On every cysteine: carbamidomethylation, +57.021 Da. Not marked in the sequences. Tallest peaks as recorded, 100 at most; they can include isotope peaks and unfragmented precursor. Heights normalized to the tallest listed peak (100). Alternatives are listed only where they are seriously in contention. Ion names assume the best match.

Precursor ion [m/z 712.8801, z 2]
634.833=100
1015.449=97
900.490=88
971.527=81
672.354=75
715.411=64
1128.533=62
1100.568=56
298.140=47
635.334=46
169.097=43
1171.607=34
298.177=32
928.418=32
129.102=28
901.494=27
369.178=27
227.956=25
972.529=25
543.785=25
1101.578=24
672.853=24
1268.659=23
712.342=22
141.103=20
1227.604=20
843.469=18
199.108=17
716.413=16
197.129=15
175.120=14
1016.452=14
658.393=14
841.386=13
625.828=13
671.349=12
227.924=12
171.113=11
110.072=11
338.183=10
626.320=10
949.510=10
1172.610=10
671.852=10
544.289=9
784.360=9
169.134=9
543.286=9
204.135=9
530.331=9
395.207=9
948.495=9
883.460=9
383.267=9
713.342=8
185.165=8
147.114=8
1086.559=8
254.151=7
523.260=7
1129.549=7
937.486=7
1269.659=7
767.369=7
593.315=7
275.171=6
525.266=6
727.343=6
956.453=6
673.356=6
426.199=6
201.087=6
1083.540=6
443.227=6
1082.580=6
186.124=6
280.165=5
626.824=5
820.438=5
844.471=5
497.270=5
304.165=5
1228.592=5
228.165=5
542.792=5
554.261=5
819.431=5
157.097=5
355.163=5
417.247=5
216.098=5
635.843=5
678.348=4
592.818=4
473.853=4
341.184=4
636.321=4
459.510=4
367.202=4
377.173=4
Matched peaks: [(175.120, "y1 +R"), (304.165, "y2 +E"), (417.247, "y3 +L"), (530.331, "y4 +L"), (658.393, "y6 +GA"), (715.411, "y7 +G"), (843.469, "y8 +Q"), (900.490, "y9 +G"), (971.527, "y10 +A"), (1100.568, "y11 +E"), (1171.607, "y12 +A"), (1268.659, "y13 +P"), (634.833, "y13++"), (157.097, "b2 +GV"), (254.151, "b3 +P"), (525.266, "b6 +AEA"), (767.369, "b9 +GQG"), (883.460, "y9-NH3"), (1083.540, "y11-NH3"), (625.828, "y13-H2O++"), (626.320, "y13-NH3++"), (129.102, "a2"), (497.270, "a6"), (141.103, "int. PA-CO"), (169.097, "int. PA"), (169.134, "int. VP-CO"), (197.129, "int. VP"), (201.087, "int. AE"), (298.140, "int. PAE"), (369.178, "int. PAEA"), (426.199, "int. PAEAG"), (554.261, "int. PAEAGQ"), (626.824, "y13-NH3++ M+1"), (635.334, "y13++ M+1"), (716.413, "y7 M+1"), (844.471, "y8 M+1"), (901.494, "y9 M+1"), (972.529, "y10 M+1"), (1101.578, "y11 M+1"), (1172.610, "y12 M+1"), (1269.659, "y13 M+1")]
Best match: GVPAEAGQGGALLER
P(correct): 99%
Next best: -
Formula: C60H101N19O21
Monoisotopic mass: 1423.7419 Da
Precursor error: +2.6 ppm
Neutral mass: 1423.746 Da
Stretches of unproven order: G1-V2, G10-A11

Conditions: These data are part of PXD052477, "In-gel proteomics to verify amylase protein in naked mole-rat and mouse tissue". The study's record names Mus musculus and Heterocephalus glaber. Conditions of this sample: extract: in-gel tryptic digest. Digestion: trypsin. Fragmentation by HCD; spectra measured on Orbitrap Exploris 480.